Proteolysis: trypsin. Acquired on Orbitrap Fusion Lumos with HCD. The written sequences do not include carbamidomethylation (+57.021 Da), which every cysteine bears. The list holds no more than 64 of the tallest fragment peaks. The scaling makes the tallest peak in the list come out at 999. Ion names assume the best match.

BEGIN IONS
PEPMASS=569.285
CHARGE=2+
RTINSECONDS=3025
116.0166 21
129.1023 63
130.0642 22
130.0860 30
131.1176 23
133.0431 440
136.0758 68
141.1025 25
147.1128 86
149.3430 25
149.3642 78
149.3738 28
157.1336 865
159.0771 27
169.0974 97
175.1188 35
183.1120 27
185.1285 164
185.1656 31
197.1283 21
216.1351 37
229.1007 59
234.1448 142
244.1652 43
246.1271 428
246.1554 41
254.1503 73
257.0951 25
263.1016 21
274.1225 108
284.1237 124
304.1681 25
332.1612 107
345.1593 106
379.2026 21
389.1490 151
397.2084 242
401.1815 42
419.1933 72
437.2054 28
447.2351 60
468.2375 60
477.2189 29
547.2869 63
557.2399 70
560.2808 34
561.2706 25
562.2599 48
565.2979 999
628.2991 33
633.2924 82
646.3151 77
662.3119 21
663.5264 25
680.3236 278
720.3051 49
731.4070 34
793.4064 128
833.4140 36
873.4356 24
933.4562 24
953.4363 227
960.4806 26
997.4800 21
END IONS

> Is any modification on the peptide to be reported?
No reportable modification.

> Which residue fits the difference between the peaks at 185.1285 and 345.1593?
gap=160.0308; residue=cysteine (C) with carbamidomethylation; residue mass=160.0306

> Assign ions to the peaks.
129.10 -> y1-H2O, 130.09 -> y1-NH3, 133.04 -> imm. C(cam), 136.08 -> imm. Y, 141.10 -> internal-PA-CO, 147.11 -> y1, 157.13 -> a2, 169.10 -> internal-PA, 185.13 -> b2, 216.14 -> y2-H2O, 234.14 -> y2, 246.13 -> internal-IC-CO, 274.12 -> internal-IC, 284.12 -> internal-DPA, 332.16 -> internal-PAY, 345.16 -> b3, 389.15 -> internal-CID, 397.21 -> y3, 419.19 -> internal-PAYS, 477.22 -> y8(2+), 547.29 -> y5-H2O, 560.28 -> parent-H2O(2+), 565.30 -> y5, 662.31 -> y6-H2O, 680.32 -> y6, 793.41 -> y7, 953.44 -> y8

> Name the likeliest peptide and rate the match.
AICIDPAYSK
Match probability: 99%

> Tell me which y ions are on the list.
y1, y2, y3, y5, y6, y7 and y8.

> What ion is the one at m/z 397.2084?
The annotation at m/z 397.2084 is y3, which stands for the last 3 residues (YSK), charge 1+.